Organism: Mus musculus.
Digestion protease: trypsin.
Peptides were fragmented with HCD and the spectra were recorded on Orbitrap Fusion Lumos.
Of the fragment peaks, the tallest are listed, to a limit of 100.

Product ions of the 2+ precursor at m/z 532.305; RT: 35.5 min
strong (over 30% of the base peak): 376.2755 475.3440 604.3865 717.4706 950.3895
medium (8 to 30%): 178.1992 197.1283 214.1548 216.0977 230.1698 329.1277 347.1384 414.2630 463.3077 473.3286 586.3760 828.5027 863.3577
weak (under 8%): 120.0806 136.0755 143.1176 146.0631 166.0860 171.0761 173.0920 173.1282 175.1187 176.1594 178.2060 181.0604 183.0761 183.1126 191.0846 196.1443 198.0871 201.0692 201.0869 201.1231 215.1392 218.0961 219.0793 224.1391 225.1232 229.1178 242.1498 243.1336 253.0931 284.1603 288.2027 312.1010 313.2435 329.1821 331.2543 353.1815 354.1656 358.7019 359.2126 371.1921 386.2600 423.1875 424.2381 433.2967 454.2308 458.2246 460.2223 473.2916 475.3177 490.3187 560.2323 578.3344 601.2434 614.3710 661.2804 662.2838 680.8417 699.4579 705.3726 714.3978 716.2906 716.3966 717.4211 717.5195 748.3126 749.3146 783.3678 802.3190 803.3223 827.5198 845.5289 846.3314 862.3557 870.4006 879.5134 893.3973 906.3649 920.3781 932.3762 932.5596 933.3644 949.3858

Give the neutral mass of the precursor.
Take the m/z, subtract 1.00728, multiply what remains by 2, and you get 1062.595 Da.

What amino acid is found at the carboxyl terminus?
K, lysine.

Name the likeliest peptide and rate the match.
MSQLEVK[TMT6plex] - 0.99

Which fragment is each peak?
191.08 = a2; 198.09 = internal-SQ-H2O; 201.07 = b2-H2O; 201.12 = internal-EV-CO; 214.15 = internal-QL-CO; 215.14 = internal-LE-CO; 216.10 = internal-SQ; 219.08 = b2; 225.12 = internal-LE-H2O; 229.12 = internal-EV; 230.17 = tag ion; 242.15 = internal-QL; 243.13 = internal-LE; 329.13 = b3-H2O; 329.18 = internal-SQL; 347.14 = b3; 353.18 = internal-QLE-H2O; 371.19 = internal-QLE; 376.28 = y1; 414.26 = y5-H2O^2; 458.22 = internal-SQLE; 460.22 = b4; 475.34 = y2; 586.38 = y3-H2O; 604.39 = y3; 699.46 = y4-H2O; 717.47 = y4; 827.52 = y5-H2O; 828.50 = y5-NH3; 845.53 = y5; 932.56 = y6

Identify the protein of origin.
Desmoplakin (Dsp, E9Q557), residues 328 to 334.

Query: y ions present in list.
y1, y2, y3, y4, y5 and y6.